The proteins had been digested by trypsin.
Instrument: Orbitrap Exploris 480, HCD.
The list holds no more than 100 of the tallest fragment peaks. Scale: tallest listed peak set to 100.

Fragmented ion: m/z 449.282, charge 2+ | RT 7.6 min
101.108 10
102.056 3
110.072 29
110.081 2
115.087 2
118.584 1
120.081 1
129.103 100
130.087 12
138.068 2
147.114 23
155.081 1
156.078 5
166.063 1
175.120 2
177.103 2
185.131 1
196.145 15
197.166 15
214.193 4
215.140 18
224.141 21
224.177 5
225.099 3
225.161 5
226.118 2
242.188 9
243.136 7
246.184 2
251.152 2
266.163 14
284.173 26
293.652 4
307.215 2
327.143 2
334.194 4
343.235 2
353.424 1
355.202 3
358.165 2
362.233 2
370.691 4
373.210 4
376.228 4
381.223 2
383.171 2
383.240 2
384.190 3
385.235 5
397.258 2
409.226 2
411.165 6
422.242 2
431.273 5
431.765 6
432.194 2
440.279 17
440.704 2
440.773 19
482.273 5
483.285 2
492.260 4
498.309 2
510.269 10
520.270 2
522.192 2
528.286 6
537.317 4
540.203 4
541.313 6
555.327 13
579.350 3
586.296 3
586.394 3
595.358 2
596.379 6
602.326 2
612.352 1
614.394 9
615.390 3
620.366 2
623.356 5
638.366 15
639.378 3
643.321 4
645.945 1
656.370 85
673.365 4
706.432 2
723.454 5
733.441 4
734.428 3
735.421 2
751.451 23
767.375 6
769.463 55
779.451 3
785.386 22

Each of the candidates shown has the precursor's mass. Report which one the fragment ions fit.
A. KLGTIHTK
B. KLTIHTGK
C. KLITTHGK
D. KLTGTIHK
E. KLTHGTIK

Answer D: KLTGTIHK. Tally of matched b and y ions: 8 for A, 9 for B, 7 for C, 13 for D and 11 for E.

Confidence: high, 99%
Peak annotations: 101.11 = a1; 110.07 = immonium H; 129.10 = y1-H2O; 130.09 = y1-NH3; 147.11 = y1; 214.19 = a2; 215.14 = internal-LT; 224.18 = b2-H2O; 225.16 = b2-NH3; 242.19 = b2; 251.15 = internal-IH; 266.16 = y2-H2O; 284.17 = y2; 343.24 = b3; 373.21 = internal-LTGT; 376.23 = b7²⁺; 385.24 = y7²⁺; 397.26 = y3; 440.28 = precursor-H2O²⁺; 440.77 = precursor-NH3²⁺; 498.31 = y4; 537.32 = y5-H2O; 555.33 = y5; 586.39 = a6; 596.38 = b6-H2O; 614.39 = b6; 638.37 = y6-H2O; 656.37 = y6; 723.45 = a7; 733.44 = b7-H2O; 734.43 = b7-NH3; 751.45 = b7; 769.46 = y7
Likely also present: LEDSAHVK, charge 2, m/z 449.74; its peaks: 243.14 = b2; 246.18 = y2; 358.17 = b3; 383.24 = y3; 541.31 = y5; 785.39 = y7